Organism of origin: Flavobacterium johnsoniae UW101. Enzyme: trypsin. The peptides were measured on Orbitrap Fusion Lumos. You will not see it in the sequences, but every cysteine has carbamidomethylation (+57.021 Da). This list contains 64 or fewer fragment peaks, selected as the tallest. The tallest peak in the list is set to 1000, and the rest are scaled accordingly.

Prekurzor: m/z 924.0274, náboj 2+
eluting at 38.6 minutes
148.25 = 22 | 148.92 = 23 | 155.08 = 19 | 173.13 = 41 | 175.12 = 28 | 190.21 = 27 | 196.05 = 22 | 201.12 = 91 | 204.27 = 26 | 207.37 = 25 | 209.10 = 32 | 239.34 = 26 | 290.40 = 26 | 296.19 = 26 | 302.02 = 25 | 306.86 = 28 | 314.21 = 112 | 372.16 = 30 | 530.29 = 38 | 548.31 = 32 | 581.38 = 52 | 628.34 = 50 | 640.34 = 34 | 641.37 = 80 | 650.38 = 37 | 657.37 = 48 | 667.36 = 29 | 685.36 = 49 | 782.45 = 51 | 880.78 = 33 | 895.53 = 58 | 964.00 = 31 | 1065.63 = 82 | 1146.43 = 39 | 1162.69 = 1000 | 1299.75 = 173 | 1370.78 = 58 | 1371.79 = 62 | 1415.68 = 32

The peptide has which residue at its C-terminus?
R, that is, arginine.

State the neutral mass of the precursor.
That works out to 1846.040 Da: (m/z − 1.00728) × 2.

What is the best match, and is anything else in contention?
1) SLLYAHPAVLNSPPIVR (prob. 0.99)

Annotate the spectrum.
y(11) = 1162.69, y(12) = 1299.75, b(3) = 314.21, b(2) = 201.12, y(10) = 1065.63, y(12)-18^2 = 641.37, y(13) isotope = 1371.79, y(8) = 895.53, y(13) = 1370.78, y(5) = 581.38, y(7) = 782.45, b(6) = 685.36, a(6) = 657.37, a(2) = 173.13, b(5)-18 = 530.29, y(12)^2 = 650.38, int(AH) = 209.10, b(5) = 548.31, int(YAH) = 372.16, b(6)-18 = 667.36, y(1) = 175.12, b(3)-18 = 296.19

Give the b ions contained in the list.
b2, b3, b5 and b6.